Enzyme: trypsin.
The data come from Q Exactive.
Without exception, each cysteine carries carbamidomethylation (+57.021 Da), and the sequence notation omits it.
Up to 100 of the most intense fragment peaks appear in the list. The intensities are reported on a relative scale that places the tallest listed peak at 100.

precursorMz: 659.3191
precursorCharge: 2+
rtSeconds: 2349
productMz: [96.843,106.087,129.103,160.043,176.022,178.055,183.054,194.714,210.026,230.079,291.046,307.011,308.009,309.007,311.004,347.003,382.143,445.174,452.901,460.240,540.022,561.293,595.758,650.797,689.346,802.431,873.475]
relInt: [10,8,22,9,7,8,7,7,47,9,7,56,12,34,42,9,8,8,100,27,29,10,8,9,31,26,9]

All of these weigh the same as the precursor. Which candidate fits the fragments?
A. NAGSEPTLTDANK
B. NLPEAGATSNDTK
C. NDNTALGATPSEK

Option C.

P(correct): 99%
Marked peaks:
  129.103 y1-H2O
  230.079 b2
  445.174 b4
  460.240 y4
  561.293 y5
  650.797 p-NH3++
  689.346 y7
  802.431 y8
  873.475 y9